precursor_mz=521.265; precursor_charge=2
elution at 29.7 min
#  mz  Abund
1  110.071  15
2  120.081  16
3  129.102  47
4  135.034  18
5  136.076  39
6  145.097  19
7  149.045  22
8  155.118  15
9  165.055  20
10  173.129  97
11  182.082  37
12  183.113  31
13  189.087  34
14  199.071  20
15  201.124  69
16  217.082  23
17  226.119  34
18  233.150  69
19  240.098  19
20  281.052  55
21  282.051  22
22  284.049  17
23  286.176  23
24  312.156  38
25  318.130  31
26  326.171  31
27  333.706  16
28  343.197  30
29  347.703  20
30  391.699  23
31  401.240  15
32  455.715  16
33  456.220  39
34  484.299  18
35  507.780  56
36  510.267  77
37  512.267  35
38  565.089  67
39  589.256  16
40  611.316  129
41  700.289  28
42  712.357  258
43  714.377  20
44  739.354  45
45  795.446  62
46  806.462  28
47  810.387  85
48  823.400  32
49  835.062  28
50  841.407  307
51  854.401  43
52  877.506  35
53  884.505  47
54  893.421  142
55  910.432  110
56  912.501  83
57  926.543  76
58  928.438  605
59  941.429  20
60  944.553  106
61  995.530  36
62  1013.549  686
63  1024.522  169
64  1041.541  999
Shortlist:
1. ISETTARTY - 99%
Modifications: none; Calculated mass: 1040.5138 Da; Bond coverage: 6 of 8; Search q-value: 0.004; Protein match: ATP-dependent 6-phosphofructokinase, liver type (PFKL, P17858); Residues: 145-153; Organism: Homo sapiens; Order not fixed by the main ion series: A6-T8
Explained peaks:
* 928.44 = y8
* 841.41 = y7
* 712.36 = y6
* 611.32 = y5
* 910.43 = y8-18
* 173.13 = a2
* 510.27 = y4
* 201.12 = b2
* 136.08 = imm(Y)
* 312.16 = b3-18
* 182.08 = y1
* 823.40 = y7-18
* 183.11 = b2-18
* 318.13 = int. SET
* 455.72 = y8-18^2

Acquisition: The material is from Homo sapiens. Sample details: material: primary tumor tissue (colon); clinical group: colorectal adenocarcinoma; extract: HLA class I peptides (W6/32 immunoprecipitation). Enzyme field: none; sample not digested. Spectra from Orbitrap Ascend.